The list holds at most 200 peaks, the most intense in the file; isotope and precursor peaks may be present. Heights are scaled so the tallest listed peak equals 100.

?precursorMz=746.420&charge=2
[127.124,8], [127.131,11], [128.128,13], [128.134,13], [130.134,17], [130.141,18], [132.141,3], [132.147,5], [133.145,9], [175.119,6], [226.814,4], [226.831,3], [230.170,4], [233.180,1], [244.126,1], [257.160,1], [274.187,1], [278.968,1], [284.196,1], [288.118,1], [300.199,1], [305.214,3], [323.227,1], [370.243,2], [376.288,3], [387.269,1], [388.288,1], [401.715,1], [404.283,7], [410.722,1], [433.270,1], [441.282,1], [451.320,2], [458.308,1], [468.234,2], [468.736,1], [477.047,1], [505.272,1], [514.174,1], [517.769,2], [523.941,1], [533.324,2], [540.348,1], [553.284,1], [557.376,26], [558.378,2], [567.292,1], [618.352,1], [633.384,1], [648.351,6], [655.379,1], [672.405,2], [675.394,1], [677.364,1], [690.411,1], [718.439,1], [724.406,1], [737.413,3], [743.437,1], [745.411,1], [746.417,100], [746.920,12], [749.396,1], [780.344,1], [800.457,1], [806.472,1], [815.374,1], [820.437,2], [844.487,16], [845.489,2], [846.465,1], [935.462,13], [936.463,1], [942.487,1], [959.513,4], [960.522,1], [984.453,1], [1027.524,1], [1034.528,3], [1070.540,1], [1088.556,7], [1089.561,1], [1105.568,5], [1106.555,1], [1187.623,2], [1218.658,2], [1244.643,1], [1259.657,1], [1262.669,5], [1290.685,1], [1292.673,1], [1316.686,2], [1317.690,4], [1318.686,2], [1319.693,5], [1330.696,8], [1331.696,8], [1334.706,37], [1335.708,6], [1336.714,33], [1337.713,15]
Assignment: [TMTpro]-VEDTADVALVR
Confidence: 99%
Next best: none close
Mods: a TMTpro tag on the N-terminus
Elemental formula: C58[13C]7H111N15[15N]2O22
Explained intensity: 67%
Backbone bonds with an ion: 10 of 10
Neutral mass: 1490.825 Da
Residues the ladder does not order: none
Annotated peaks:
127.124,reporter ion
127.131,reporter ion
128.128,reporter ion
128.134,reporter ion
130.134,reporter ion
130.141,reporter ion
132.141,reporter ion
132.147,reporter ion
133.145,reporter ion
175.119,y1
257.160,y2-NH3
274.187,y2
284.196,int. VAL
288.118,int. DTA
305.214,tag ion
370.243,y3-NH3
376.288,a1
387.269,y3
404.283,b1
441.282,y4-NH3
458.308,y4
533.324,b2
540.348,y5-NH3
557.376,y5
558.378,y5 13C
648.351,b3
655.379,y6-NH3
672.405,y6
737.413,prec-H2O^2
743.437,y7
746.417,prec^2
746.920,prec^2 13C
749.396,b4
820.437,b5
844.487,y8
845.489,y8 13C
935.462,b6
936.463,b6 13C
942.487,y9-NH3
959.513,y9
960.522,y9 13C
1034.528,b7
1070.540,y10-H2O
1088.556,y10
1089.561,y10 13C
1105.568,b8
1218.658,b9

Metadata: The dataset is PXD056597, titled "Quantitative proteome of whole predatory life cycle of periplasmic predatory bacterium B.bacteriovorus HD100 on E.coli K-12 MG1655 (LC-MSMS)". Species: Bdellovibrio bacteriovorus HD100. Conditions of this sample: strain: HD100 and K-12 MG1655; material: cell pellet; genotype: wild type; medium: Ca/HEPES buffer. Enzyme used for proteolysis: trypsin. Data acquired on Orbitrap Fusion Lumos.